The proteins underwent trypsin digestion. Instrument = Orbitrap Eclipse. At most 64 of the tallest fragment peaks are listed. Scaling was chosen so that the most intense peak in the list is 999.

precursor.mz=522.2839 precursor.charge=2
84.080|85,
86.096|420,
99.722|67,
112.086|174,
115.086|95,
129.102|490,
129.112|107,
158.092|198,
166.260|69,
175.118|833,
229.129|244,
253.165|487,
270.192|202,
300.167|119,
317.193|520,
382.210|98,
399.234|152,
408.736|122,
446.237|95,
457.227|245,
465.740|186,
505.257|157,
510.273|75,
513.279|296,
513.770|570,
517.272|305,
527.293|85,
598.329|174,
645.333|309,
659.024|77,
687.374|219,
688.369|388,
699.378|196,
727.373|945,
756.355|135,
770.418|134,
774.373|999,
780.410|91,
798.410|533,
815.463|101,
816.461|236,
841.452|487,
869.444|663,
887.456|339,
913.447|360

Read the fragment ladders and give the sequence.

The 2+ precursor at m/z 522.2839 corresponds to a neutral mass of 1042.553 Da.

y series, C-terminal residue first, counted from water plus a proton (19.018):
y1 175.118: +156.100 = R
y3 317.193: +142.075 = a mass that would fit A + A
y4 446.237: +129.044 = E
y5 517.272: +71.035 = A
y6 645.333: +128.061 = Q
y7 774.373: +129.040 = E
Beyond the last y ion, up to the whole peptide (MH+): 269.19 = tentatively L/I + R, order unknown

The b series goes from the N-terminus, and its starting value is a proton (1.007):
b2 270.192: +269.185 = tentatively L/I + R, order unknown
b3 399.234: +129.042 = E
b4 527.293: +128.059 = Q
b5 598.329: +71.036 = A
b6 727.373: +129.044 = E
b7 798.410: +71.037 = A
b8 869.444: +71.034 = A
Subtracting water and the last b ion from MH+: 156.11 = R

Putting the steps together: (269.185 Da)EQAEAAR. This is not a full sequence.

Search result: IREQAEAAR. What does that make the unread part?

IR weighs 269.185, for the gap of 269.185.
The whole peptide comes to 1042.552 Da, against 1042.553 measured.

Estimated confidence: confident, 99%
Identified fragments: imm. L/I 86.096, imm. R-NH3 112.086, imm. R 129.112, y(1)-NH3 158.092, y(1) 175.118, y(2)-NH3 229.129, b(2)-NH3 253.165, b(2) 270.192, y(3)-NH3 300.167, y(3) 317.193, b(3)-NH3 382.210, b(3) 399.234, y(4) 446.237, y(8)-NH3(2+) 457.227, y(8)(2+) 465.740, parent-H2O(2+) 513.279, parent-NH3(2+) 513.770, y(5) 517.272, b(4) 527.293, b(5) 598.329, y(6) 645.333, a(6) 699.378, b(6) 727.373, y(7)-H2O 756.355, a(7) 770.418, y(7) 774.373, b(7) 798.410, a(8) 841.452, b(8) 869.444, y(8)-NH3 913.447